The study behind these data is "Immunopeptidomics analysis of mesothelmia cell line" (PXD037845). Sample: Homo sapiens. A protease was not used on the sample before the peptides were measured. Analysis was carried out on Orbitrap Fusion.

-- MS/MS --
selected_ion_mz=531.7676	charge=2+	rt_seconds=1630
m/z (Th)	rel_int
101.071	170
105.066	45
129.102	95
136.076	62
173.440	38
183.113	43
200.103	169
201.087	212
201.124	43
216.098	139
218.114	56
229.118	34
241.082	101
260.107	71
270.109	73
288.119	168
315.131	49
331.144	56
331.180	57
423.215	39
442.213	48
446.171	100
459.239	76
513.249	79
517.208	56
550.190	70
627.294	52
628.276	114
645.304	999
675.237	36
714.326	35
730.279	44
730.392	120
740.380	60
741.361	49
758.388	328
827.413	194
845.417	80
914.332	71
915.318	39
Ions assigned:
* 218.11 = y2
* 331.18 = b3
* 459.24 = b4
* 645.30 = b6
* 758.39 = b7
* 845.42 = b8
* 423.22 = b8(2+)
* 200.10 = y2-H2O
* 201.09 = y2-NH3
* 288.12 = y3-NH3
* 183.11 = b2-NH3
* 442.21 = b4-NH3
* 513.25 = b5-NH3
* 627.29 = b6-H2O
* 628.28 = b6-NH3
* 740.38 = b7-H2O
* 741.36 = b7-NH3
* 827.41 = b8-H2O
* 730.39 = a7
* 201.12 = internal IS
* 216.10 = internal SQ
* 229.12 = internal DI
* 260.11 = internal MQ
* 315.13 = internal QAD
* 331.14 = internal AMQ
* 446.17 = internal MQAD
* 101.07 = imm. Q
Possible identities:
1. KAMQADISQA: 0.99
Monoisotopic mass: 1061.5175 Da; Error: +2.9 ppm; Bonds covered: 5 of 9; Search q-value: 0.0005; Protein: Lamina-associated polypeptide 2, isoform alpha (TMPO, P42166); Protein positions: 591-600; Protein's organism: Homo sapiens; Neutral mass: 1061.521 Da; Residues the ladder does not order: K1-M3, A5-D6, Q9-A10